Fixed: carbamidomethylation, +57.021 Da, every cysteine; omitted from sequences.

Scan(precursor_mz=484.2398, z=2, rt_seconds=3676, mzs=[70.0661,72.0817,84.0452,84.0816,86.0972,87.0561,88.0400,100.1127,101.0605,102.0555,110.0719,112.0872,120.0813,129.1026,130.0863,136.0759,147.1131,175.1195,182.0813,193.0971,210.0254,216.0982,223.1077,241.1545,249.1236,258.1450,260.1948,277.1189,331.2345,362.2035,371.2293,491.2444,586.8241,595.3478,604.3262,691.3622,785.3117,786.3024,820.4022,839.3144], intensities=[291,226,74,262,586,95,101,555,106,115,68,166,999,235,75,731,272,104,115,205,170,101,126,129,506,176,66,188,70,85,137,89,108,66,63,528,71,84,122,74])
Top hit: FESLENTK, probability 99%
Chemical formula: C42H66N10O16
Calculated monoisotopic mass: 966.4658 Da
Precursor mass error: -0.8 ppm
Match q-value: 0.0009
Protein's organism: Saccharomyces cerevisiae
Measured neutral mass: 966.465 Da
Order not shown by the fragments: N6-T7
Marked peaks: {"imm(F)": 120.0813, "imm(L/I)": 86.0972, "y6+": 691.3622, "a2+": 249.1236, "y1+": 147.1131, "imm(K-NH3)": 84.0816, "y1-H2O+": 129.1026, "b2+": 277.1189, "y7+": 820.4022, "imm(E)": 102.0555, "NT internal": 216.0982, "imm(N)": 87.0561, "y4+": 491.2444, "y3+": 362.2035, "y1-NH3+": 130.0863, "imm(E-H2O)": 84.0452, "y5+": 604.3262}

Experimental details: Sample organism: Saccharomyces cerevisiae. Experimental condition: treatment: anti-FLAG pull-down (bait Xrn1-FLAG); extract: SDS-PAGE in-gel tryptic digest. The peptides come from proteins digested with trypsin. Tandem mass spectra were obtained on Q Exactive by means of HCD fragmentation.